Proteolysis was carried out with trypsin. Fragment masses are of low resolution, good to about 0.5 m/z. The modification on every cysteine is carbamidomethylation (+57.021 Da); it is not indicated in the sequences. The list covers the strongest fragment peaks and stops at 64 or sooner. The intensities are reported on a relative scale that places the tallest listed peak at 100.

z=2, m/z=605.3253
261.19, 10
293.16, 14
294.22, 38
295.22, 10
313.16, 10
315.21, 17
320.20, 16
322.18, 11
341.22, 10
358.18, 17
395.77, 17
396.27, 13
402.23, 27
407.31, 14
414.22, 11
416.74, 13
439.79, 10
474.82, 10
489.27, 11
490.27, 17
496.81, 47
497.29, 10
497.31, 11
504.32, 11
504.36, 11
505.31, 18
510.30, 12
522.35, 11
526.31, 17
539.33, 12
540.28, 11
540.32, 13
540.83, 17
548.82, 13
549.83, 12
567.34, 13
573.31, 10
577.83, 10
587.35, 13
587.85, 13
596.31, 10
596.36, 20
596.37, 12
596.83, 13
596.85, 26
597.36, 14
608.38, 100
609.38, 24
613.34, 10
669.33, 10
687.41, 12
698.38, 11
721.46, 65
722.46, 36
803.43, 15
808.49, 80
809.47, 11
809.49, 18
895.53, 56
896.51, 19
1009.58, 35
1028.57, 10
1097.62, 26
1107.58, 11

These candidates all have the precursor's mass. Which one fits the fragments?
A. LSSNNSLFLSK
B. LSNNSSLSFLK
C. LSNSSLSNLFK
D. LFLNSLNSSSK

Candidate C: LSNSSLSNLFK.

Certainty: 99%
Fragment annotation: 608.38 y5 | 808.49 y7 | 721.46 y6 | 895.53 y8 | 294.22 y2 | 722.46 y6 13C | 1009.58 y9 | 402.23 b4 | 609.38 y5 13C | 596.36 precursor-H2O^2+ | 896.51 y8 13C | 505.31 y9^2+ | 315.21 b3 | 803.43 b8 | 407.31 y3 | 548.82 y10^2+ | 809.47 y7 13C | 504.36 y4-NH3 | 489.27 b5